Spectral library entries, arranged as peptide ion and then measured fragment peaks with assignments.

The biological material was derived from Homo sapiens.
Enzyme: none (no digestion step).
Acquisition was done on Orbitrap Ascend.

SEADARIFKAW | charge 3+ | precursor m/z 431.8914
120.081	4	imm F
126.055	32	?
129.102	18	?
130.065	2	?
132.081	3	?
141.066	3	?
144.066	4	?
146.060	4	?
153.066	3	?
154.050	14	?
155.082	2	?
155.118	3	?
159.092	17	imm W
171.077	21	?
188.071	73	?
189.087	63	a2
205.097	29	y1
211.119	3	?
217.082	22	b2
228.146	2	?
265.164	4	?
276.134	25	y2
276.171	4	?
344.016	5	?
397.183	3	?
404.229	4	y3
410.544	3	?
414.126	3	?
414.209	5	internal ADAR
460.300	3	?
487.062	2	?
488.299	6	internal ARIF
499.300	2	?
505.325	8	?
527.294	3	?
539.798	3	?
551.299	2	y4
616.393	36	?
646.366	4	?
659.436	6	?
669.420	19	?
674.362	15	?
687.430	37	?
691.388	10	?
705.438	5	?
723.046	3	?
731.421	11	?
784.447	3	?
785.388	6	?
802.459	45	?
845.502	18	?
855.484	24	?
873.495	47	?
891.509	100	?
913.494	6	?
931.499	8	?
966.515	5	?
984.527	19	?
1002.543	14	?
1006.546	21	y8
1031.579	9	?
1077.584	73	y9
1188.618	10	y10-H2O
1206.624	13	y10
Conf.: 99%

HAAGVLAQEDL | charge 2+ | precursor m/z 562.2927
110.071	3	imm H
120.081	28	?
129.102	2	?
132.102	2	y1
136.062	2	?
136.076	2	?
141.102	4	?
159.092	4	?
169.097	3	?
182.082	1	?
188.071	25	?
201.123	2	?
205.097	11	?
209.104	1	b2
217.134	11	?
233.165	9	?
240.135	2	?
245.129	6	?
247.128	3	y2
261.160	2	?
298.140	3	?
310.679	2	b7 2+
316.129	4	?
408.235	2	a5
426.236	2	?
436.230	5	b5
445.209	2	?
458.225	3	?
474.221	2	?
488.726	12	?
537.268	3	?
545.255	2	?
545.308	4	?
549.315	13	b6
553.793	4	?
555.279	3	?
566.307	2	?
573.293	2	?
592.359	1	a7
620.352	6	b7
642.311	2	?
674.298	7	?
678.310	7	?
747.379	32	?
749.405	1	?
753.341	2	?
771.353	17	?
789.363	2	?
791.406	2	?
807.353	11	?
860.378	3	?
862.404	2	?
877.453	3	b9
878.388	36	?
900.412	3	?
918.421	12	?
929.434	4	?
957.430	10	?
975.442	100	?
987.530	4	?
992.477	4	b10
1076.504	3	?
1104.500	3	?
1122.512	26	?
Conf.: 98%

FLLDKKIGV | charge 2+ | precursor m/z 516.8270
119.049	2	?
120.081	16	imm F
123.044	1	?
129.102	4	?
132.102	2	?
136.076	20	?
145.097	1	?
155.081	2	?
165.055	7	?
173.092	4	?
173.129	1	?
182.081	10	?
201.088	1	?
201.123	2	?
217.155	1	?
221.085	3	?
226.119	1	?
233.165	29	a2
244.129	1	?
247.129	2	?
261.160	9	b2
298.140	2	?
300.120	1	?
303.146	2	?
345.145	6	?
349.208	2	?
357.214	1	internal LDK
370.281	1	internal KKI
371.156	1	?
372.224	1	internal DKK
416.286	3	y4
425.166	1	?
426.197	2	?
485.309	6	internal LDKK
489.272	1	b4
544.382	7	y5
545.274	1	?
553.261	2	?
573.266	3	?
580.382	2	?
598.393	7	?
652.329	2	?
655.413	2	?
659.410	13	y6
666.330	1	?
672.335	2	?
717.284	1	?
745.458	2	b6
754.482	2	y7-H2O
772.493	41	y7
787.360	3	?
831.409	6	?
858.551	4	b7
865.373	1	?
884.379	1	?
885.576	16	y8
902.387	5	?
933.581	8	?
1032.646	100	p
Conf.: 99%

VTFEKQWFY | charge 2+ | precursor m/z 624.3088
120.081	100	imm F
128.107	33	?
129.103	7	?
130.065	15	?
133.086	21	?
136.076	55	imm Y
138.092	7	?
147.077	8	?
159.092	14	imm W
165.055	32	?
173.129	48	a2
182.081	52	y1
184.074	42	?
201.124	32	b2
219.082	10	?
221.085	9	?
221.129	12	internal TF-CO
240.134	8	?
249.124	12	internal TF
263.108	11	?
277.118	7	internal FE
307.134	11	?
315.144	8	internal QW
329.149	33	y2
330.181	10	b3-H2O
405.214	7	internal FEK
419.716	8	?
468.746	7	?
519.774	11	?
533.273	17	internal FEKQ
547.280	14	?
572.287	8	internal EKQW
589.201	7	?
590.307	12	internal KQWF
606.314	9	?
634.319	6	?
643.286	9	y4
654.432	13	?
691.358	11	?
701.342	9	?
702.331	8	?
715.380	9	b6-H2O
719.352	32	?
733.390	17	b6
767.516	23	?
771.381	25	y5
820.402	22	?
838.424	8	?
849.400	8	?
866.419	36	?
891.472	29	a7
900.427	19	y6
901.449	10	b7-H2O
913.588	7	?
919.469	61	b7
937.496	9	?
938.485	7	?
967.468	27	?
1026.556	13	?
1047.497	76	y7
1066.537	31	b8
1069.574	9	?
1114.612	11	?
1148.545	22	y8
Conf.: 99%